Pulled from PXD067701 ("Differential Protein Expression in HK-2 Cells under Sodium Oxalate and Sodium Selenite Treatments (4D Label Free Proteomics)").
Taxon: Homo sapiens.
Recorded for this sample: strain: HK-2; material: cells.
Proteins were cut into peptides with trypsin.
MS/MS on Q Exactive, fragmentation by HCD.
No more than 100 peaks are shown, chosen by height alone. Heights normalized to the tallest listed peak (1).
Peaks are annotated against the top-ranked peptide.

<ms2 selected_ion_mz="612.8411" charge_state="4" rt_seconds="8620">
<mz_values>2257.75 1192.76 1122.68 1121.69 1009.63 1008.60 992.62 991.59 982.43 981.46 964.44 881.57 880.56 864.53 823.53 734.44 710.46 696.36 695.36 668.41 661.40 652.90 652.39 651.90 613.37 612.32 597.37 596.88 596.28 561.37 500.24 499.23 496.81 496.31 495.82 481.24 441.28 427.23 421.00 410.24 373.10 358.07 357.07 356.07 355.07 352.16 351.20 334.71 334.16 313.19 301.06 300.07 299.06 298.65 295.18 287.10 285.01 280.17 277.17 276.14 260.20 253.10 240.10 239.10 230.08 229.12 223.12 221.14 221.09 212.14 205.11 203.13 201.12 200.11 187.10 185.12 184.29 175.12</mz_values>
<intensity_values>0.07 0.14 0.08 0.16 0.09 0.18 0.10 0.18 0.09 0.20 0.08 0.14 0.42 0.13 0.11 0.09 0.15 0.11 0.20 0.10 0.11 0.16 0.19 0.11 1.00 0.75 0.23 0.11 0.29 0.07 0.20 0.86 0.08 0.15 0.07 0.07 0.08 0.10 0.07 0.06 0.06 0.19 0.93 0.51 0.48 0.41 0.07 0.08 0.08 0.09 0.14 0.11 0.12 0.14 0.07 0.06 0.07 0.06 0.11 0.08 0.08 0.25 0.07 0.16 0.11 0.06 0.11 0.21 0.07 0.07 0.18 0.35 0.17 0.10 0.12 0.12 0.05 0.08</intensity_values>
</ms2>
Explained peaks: 260.20 [y2 +LK], 597.37 [y5 +HSI], 710.46 [y6 +I], 823.53 [y7 +I], 880.56 [y8 +G], 1121.69 [y10 +LQ], 561.37 [y10++], 1192.76 [y11 +A], 596.88 [y11++], 734.44 [y13++ +FQ], 253.10 [b2 +DH], 352.16 [b3 +V], 499.23 [b4 +F], 596.28 [b5 +P], 298.65 [b5++], 695.36 [b6 +V], 981.46 [b9 +NDG], 991.59 [y9-NH3], 495.82 [y9-H2O++], 496.31 [y9-NH3++], 651.90 [y12-H2O++], 652.39 [y12-NH3++], 201.12 [int(SI)], 230.08 [int(ND)], 276.14 [int(FQ)], 287.10 [int(NDG)], 313.19 [int(QAL)], 496.81 [y9-NH3++ M+1], 500.24 [b4 M+1], 652.90 [y12-NH3++ M+1], 696.36 [b6 M+1], 881.57 [y8 M+1]
Plausible peptides:
1. DHVFPVNDGFQALQGIIHSILK, 99%
Modified residues: none
Elemental formula: C113H174N30O31
Share of listed intensity explained: 42%
Backbone bonds with an ion: 13 of 21
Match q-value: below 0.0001
Protein match: Anthrax toxin receptor 1 (ANTXR1, Q9H6X2)
Protein's organism: Homo sapiens
Residues whose order the peaks leave open: D1-H2, N7-G9, F10-Q11, L13-Q14, H18-I20, L21-K22